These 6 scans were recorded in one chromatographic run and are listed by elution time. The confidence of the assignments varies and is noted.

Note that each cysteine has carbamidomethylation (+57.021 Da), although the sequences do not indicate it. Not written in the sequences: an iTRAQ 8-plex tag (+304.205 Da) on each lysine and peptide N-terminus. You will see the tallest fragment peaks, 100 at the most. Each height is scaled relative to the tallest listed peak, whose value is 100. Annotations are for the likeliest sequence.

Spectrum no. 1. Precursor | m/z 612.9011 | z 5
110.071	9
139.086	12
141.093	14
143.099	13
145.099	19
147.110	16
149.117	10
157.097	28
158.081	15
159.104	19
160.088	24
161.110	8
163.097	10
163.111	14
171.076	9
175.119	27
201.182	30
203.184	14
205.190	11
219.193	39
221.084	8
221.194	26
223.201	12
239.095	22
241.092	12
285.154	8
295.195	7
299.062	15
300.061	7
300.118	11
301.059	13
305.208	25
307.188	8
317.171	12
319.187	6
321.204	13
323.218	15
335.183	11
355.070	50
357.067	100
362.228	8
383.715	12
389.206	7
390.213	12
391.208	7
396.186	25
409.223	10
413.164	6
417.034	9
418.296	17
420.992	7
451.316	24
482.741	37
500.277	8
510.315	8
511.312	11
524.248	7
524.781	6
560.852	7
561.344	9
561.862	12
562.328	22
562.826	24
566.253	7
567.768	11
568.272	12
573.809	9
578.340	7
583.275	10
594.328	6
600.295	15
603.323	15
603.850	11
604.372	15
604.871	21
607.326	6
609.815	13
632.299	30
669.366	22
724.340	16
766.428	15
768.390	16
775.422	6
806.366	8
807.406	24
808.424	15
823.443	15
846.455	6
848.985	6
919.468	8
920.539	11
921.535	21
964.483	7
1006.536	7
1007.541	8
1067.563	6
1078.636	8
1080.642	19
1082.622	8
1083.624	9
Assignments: 175.119 = y1, 669.366 = y7, 335.183 = y7(2+), 766.428 = y8, 383.715 = y8(2+), 823.443 = y9, 524.781 = y11(2+), 609.815 = y13(2+), 807.406 = y17(2+), 409.223 = b5(2+), 964.483 = b6, 482.741 = b6(2+), 632.299 = b9(2+), 724.340 = b11(2+)
Potential peptides:
#1 RGEP[+15.9949]GM[+15.9949]P[+15.9949]GEP[+15.9949]APP[+15.9949]GQP[+15.9949]GPQGPP[+15.9949]GVAGPR - 35%
#2 something else - 65%
Neutral mass: 3059.469 Da

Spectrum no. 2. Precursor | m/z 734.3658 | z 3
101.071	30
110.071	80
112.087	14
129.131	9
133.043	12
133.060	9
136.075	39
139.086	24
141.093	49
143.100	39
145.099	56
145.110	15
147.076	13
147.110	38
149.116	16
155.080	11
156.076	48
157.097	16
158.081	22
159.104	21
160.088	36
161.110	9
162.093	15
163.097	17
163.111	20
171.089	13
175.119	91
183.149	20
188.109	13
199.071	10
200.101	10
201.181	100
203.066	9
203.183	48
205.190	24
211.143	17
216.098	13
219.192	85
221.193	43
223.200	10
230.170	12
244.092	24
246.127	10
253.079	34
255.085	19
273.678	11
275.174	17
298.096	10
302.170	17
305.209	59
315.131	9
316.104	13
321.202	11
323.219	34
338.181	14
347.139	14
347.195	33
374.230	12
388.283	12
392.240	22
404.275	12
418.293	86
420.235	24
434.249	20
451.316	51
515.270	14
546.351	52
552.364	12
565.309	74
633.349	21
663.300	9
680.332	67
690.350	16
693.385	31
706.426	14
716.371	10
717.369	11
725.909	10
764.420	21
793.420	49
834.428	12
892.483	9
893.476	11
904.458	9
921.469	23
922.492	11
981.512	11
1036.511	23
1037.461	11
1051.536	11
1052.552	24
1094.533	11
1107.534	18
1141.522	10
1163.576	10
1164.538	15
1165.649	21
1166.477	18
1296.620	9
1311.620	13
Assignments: 175.119 = y1, 338.181 = y2, 565.309 = y4, 680.332 = y5, 793.420 = y6, 921.469 = y7, 1036.511 = y8, 1107.534 = y9, 418.293 = b1, 546.351 = b2, 693.385 = b3, 764.420 = b4, 892.483 = b5, 1094.533 = b7, 663.300 = y5-17, 904.458 = y7-17, 347.139 = QM[+15.9949]A internal, 101.071 = imm(Q), 112.087 = imm(R-17), 136.075 = imm(Y), 305.209 = tag ion
Potential peptides:
#1 LQM[+15.9949]AQSDAN[+0.9840]QIN[+0.9840]NLYR - 95%
Precursor mass error: +0.8 ppm; Neutral mass: 2200.076 Da

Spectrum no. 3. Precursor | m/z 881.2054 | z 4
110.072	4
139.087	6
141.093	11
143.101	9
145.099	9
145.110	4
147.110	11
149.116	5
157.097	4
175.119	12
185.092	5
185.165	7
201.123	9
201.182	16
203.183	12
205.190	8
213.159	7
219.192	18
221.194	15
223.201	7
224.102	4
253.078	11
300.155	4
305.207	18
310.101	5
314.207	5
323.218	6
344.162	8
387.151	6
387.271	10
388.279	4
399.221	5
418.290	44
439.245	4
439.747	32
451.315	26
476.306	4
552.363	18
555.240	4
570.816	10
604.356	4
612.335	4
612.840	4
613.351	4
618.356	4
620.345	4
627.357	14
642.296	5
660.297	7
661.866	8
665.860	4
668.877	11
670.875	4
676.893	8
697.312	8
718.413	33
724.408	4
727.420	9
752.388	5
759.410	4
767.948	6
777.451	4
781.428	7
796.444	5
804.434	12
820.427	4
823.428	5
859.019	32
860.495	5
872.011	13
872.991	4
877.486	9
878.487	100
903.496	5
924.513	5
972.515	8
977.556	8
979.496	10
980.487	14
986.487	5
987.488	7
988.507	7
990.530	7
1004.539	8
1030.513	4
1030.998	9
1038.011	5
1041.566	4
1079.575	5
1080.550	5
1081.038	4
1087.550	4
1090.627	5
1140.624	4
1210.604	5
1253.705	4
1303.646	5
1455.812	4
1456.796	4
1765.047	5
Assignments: 175.119 = y1, 387.271 = y3, 1004.539 = y10, 1303.646 = y13, 987.488 = y19(2+), 1038.011 = y20(2+), 1087.550 = y21(2+), 418.290 = b1, 804.434 = b5, 903.496 = b6, 990.530 = b7, 972.515 = b7-18
Potential peptides:
#1 LPSSDVSVGTTVTP[+15.9949]TGWGRPSDSASGISDVLR - 20%
#2 LPSSDVSVGTTVTPTGW[+15.9949]GRPSDSASGISDVLR - 15%
#3 something else - 65%
These differ only in where the modification sits.
Neutral mass: 3520.792 Da

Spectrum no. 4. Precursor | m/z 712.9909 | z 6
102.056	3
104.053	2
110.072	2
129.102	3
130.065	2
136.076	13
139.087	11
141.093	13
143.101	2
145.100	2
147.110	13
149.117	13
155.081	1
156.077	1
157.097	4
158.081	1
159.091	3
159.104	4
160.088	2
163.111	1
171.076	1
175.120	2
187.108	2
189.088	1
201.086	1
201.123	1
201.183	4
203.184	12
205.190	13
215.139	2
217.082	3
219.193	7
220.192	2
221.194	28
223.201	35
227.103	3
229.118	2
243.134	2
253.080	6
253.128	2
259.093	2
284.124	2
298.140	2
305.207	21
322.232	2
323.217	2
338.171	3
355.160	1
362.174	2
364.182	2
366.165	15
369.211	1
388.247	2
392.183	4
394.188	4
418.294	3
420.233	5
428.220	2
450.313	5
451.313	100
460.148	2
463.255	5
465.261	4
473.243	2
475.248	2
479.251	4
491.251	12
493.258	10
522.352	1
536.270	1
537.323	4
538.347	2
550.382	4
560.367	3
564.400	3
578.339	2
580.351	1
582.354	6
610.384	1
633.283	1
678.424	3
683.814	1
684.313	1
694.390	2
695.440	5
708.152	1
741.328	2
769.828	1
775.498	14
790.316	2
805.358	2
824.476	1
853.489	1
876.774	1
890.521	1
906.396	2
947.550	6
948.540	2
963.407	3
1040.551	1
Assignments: 451.313 = y1, 582.354 = y2, 824.476 = y4, 1040.551 = y6, 420.233 = b1, 683.814 = b8(2+), 741.328 = b9(2+), 769.828 = b10(2+), 805.358 = b11(2+), 906.396 = b13(2+), 963.407 = b14(2+), 392.183 = b4-17(2+), 284.124 = GPE internal, 298.140 = PEA internal, 355.160 = AGPE internal, 460.148 = PCSD internal, 102.056 = imm(E), 104.053 = imm(M), 110.072 = imm(H), 136.076 = imm(Y), 159.091 = imm(W), 684.313 = b8(2+) iso1
Potential peptides:
#1 N[+0.9840]WGHHWNEN[+0.9840]GASDNPCSDIYAGPEAFSEIEMK - 75%
#2 N[+0.9840]WGHHWN[+0.9840]ENGASDNPCSDIYAGPEAFSEIEMK - 10%
#3 something else - 15%
These differ only in where the modification sits.
Neutral mass: 4271.902 Da

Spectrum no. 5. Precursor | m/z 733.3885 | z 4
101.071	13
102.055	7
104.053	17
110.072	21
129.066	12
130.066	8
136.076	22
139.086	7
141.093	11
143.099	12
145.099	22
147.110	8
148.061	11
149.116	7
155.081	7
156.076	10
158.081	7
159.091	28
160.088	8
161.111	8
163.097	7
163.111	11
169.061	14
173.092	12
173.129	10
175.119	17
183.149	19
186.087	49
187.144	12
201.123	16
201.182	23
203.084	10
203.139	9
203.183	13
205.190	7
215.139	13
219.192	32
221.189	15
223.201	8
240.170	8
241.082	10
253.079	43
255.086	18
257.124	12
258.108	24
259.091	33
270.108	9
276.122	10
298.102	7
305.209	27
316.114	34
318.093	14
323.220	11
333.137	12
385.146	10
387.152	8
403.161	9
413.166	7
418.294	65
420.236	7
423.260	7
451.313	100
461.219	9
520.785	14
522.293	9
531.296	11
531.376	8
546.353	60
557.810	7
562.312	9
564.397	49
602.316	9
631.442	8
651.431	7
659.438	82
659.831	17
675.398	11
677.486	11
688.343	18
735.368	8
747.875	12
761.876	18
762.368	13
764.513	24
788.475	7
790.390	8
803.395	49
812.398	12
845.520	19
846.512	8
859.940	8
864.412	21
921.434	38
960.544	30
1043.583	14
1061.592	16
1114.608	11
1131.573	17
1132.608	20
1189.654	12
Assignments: 451.313 = y1, 564.397 = y2, 677.486 = y3, 764.513 = y4, 418.294 = b1, 531.376 = b2, 659.438 = b3, 520.785 = b6(2+), 602.316 = b7(2+), 659.831 = b8(2+), 688.343 = b9(2+), 761.876 = b10(2+), 812.398 = b11(2+), 803.395 = b11-18(2+), 859.940 = b12-18(2+), 631.442 = a3, 318.093 = SN[+0.9840]D internal, 101.071 = imm(Q), 102.055 = imm(E), 110.072 = imm(H), 136.076 = imm(Y), 305.209 = tag ion
Potential peptides:
#1 IIQHEDYN[+0.9840]GFTISN[+0.9840]DISLLK - 40%
#2 IIQHEDYN[+0.9840]GFTLSN[+0.9840]DISLLK - 40%
#3 IIQHEDYN[+0.9840]GFTISNDISLLK picked at isotope +1 - 15%
Neutral mass: 2929.525 Da

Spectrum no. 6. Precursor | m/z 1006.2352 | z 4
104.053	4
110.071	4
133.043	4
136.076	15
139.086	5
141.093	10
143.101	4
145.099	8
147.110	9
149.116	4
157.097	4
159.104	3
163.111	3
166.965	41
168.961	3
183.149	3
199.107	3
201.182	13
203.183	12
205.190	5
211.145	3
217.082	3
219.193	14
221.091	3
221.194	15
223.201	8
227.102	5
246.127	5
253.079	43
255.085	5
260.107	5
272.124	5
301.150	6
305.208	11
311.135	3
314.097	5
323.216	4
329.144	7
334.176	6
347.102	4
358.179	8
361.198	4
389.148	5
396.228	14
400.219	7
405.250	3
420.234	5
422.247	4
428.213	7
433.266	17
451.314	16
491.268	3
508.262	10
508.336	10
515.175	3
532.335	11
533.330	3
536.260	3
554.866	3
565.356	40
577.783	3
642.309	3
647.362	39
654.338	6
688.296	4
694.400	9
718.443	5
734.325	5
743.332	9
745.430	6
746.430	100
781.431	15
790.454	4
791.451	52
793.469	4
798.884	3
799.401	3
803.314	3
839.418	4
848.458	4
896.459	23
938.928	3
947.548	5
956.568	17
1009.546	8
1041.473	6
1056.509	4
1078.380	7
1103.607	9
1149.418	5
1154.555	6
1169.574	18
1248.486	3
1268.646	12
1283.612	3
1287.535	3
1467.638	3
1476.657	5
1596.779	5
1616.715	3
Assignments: 451.314 = y1, 508.336 = y2, 565.356 = y3, 694.400 = y4, 781.431 = y5, 896.459 = y6, 1009.546 = y7, 1169.574 = y8, 1268.646 = y9, 1596.779 = y13, 798.884 = y13(2+), 433.266 = b1, 532.335 = b2, 647.362 = b3, 746.430 = b4, 956.568 = b6, 1103.607 = b7, 839.418 = y14-18(2+), 157.097 = VG internal, 183.149 = PI-28 internal, 211.145 = PI internal, 217.082 = SE internal, 221.091 = YG internal, 260.107 = VC internal, 272.124 = VGN[+0.9840] internal, 329.144 = VGN[+0.9840]G internal, 334.176 = AVY internal, 347.102 = CN[+0.9840]A internal, 358.179 = PIM[+15.9949] internal, 389.148 = CID internal, 688.296 = PIM[+15.9949]TND internal, 104.053 = imm(M), 133.043 = imm(C(cam)), 136.076 = imm(Y)
Potential peptides:
#1 QVDVPIM[+15.9949]TNDDCN[+0.9840]AVYGIVGN[+0.9840]GVVCIDSEGGK - 40%
#2 QVDVPIM[+15.9949]TN[+0.9840]DDCNAVYGIVGN[+0.9840]GVVCIDSEGGK - 35%
#3 QVDVPIM[+15.9949]TNDDCNAVYGIVGN[+0.9840]GVVCIDSEGGK picked at isotope +1 - 15%
Species: Penaeus vannamei; Neutral mass: 4020.912 Da

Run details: This sample is of Penaeus vannamei origin. The digesting enzyme was trypsin. Recorded on Q Exactive HF.